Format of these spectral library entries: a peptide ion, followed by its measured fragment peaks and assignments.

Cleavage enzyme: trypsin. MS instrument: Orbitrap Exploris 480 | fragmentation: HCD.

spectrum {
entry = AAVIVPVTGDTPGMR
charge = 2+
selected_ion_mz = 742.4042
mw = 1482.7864
102.056 = 41
110.072 = 193
114.504 = 35
120.082 = 32
129.103 = 290
130.087 = 40
136.077 = 51
143.119 = 101
147.114 = 73
157.098 = 36
159.078 = 32
169.063 = 37
169.134 = 61
171.115 = 89
175.121 = 76 = y1
180.103 = 108
185.166 = 33
186.125 = 63
187.144 = 149
197.130 = 113
212.105 = 31
213.162 = 33
214.120 = 31
214.641 = 59
233.564 = 35
242.151 = 326 = b3
260.275 = 28
261.127 = 52
261.159 = 49
275.204 = 26
303.217 = 72
303.894 = 27
327.242 = 103 = a4
331.062 = 30
332.907 = 29
341.221 = 87
355.237 = 275 = b4
356.236 = 44
383.256 = 33
412.294 = 52
454.310 = 38 = b5
462.237 = 72
504.267 = 70
506.252 = 31
515.754 = 63 = y10(2+)
516.264 = 69
543.270 = 33 = y5-H2O
561.287 = 109 = y5
565.292 = 31 = y11(2+)
595.302 = 32
598.219 = 43
627.388 = 62
667.302 = 34
730.298 = 36
733.339 = 55 = y7
749.337 = 38
828.824 = 30
834.392 = 87 = y8
854.400 = 33
880.380 = 45
904.368 = 87
915.386 = 33
925.939 = 43
933.445 = 40 = y9
939.483 = 36
944.568 = 92
953.929 = 50
986.468 = 39
993.420 = 34
994.435 = 44
1006.003 = 39
1006.976 = 38
1030.503 = 1000 = y10
1070.601 = 52
1071.613 = 114
1129.574 = 115 = y11
1141.555 = 40
1143.575 = 39
1222.539 = 93
1223.535 = 100
1242.638 = 46 = y12
}
Confidence in the match: 99%

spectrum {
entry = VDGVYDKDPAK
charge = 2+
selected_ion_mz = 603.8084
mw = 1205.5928
129.103 = 366 = y1-H2O
130.087 = 115 = y1-NH3
136.077 = 84 = imm(Y)
138.057 = 29
141.104 = 28 = internal PA-CO
142.654 = 22
143.120 = 26
147.114 = 317 = y1
157.098 = 39 = internal GV
167.219 = 23
169.099 = 136 = internal PA
175.121 = 55
187.109 = 126 = a2
199.110 = 26
201.125 = 64 = y2-NH3
215.104 = 197 = b2
218.152 = 98 = y2
226.121 = 53
240.338 = 22
244.131 = 68 = a3
246.159 = 33
271.130 = 23
272.126 = 521 = b3
272.164 = 28
297.198 = 23
315.204 = 1000 = y3
325.188 = 140
343.199 = 241 = a4
359.159 = 38 = internal DKD
371.197 = 78 = b4
387.220 = 26
407.197 = 34 = internal YDK
412.222 = 31 = y4-H2O
418.715 = 73 = y7(2+)
430.231 = 110 = y4
435.194 = 78
457.748 = 28
480.247 = 30
489.246 = 79
496.759 = 316 = y9(2+)
504.216 = 34
506.272 = 31
521.289 = 49
522.223 = 219 = internal YDKD
550.223 = 50
554.274 = 249 = y10(2+)
558.329 = 208 = y5
559.226 = 39
572.732 = 49
581.235 = 30
581.735 = 44
585.741 = 32
594.809 = 49 = p-H2O(2+)
621.291 = 36 = a6
649.294 = 29 = b6
673.357 = 241 = y6
674.351 = 39
678.313 = 236
690.319 = 32
775.341 = 37
793.348 = 149
818.400 = 41 = y7-H2O
819.420 = 27
836.420 = 823 = y7
846.406 = 40
874.397 = 126 = b8-H2O
875.413 = 31
892.409 = 433 = b8
892.604 = 32
935.489 = 51 = y8
977.474 = 35
987.514 = 39
992.505 = 278 = y9
1060.515 = 62 = b10
1107.542 = 217 = y10
1167.538 = 224
1168.546 = 246
1169.572 = 50
}
Confidence in the match: 99%